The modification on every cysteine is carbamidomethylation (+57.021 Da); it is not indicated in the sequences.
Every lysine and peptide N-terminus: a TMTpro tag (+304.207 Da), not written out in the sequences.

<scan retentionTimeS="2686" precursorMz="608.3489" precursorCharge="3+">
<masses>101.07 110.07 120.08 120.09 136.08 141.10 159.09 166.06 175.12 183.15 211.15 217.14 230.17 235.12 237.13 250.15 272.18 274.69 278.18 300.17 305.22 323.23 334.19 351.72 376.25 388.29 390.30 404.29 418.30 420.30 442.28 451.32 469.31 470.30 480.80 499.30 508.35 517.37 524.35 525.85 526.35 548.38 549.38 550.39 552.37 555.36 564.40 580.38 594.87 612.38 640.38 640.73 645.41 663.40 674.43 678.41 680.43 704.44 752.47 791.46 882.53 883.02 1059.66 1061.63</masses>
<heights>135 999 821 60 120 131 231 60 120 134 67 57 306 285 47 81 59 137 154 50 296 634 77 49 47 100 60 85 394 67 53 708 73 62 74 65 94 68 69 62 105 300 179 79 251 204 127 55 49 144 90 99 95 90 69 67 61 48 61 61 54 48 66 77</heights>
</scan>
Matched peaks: H immonium at 110.07 | F immonium at 120.08 | W immonium at 159.09 | b2^2+ at 250.15 | cleaved tag at 305.22 | b1 at 442.28 | y1 at 451.32 | b2 at 499.30 | y2 at 508.35 | b3 at 612.38 | y4 at 752.47
Match: HGLWICPFGK
Certainty: almost certain
Modified residues: only the fixed ones
Monoisotopic mass: 1822.0209 Da
Error: +2.2 ppm
From protein: Transmembrane protein 267 (Tmem267, Q8VDR5)
Organism: Mus musculus
Measured neutral mass: 1822.025 Da
Residues whose order the peaks leave open: W4-C6, P7-F8

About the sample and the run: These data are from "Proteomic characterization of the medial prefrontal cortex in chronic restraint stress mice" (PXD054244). Species: Mus musculus. Recorded for this sample: material: medial prefrontal cortex. Protease: trypsin. Measured on Orbitrap Fusion Lumos.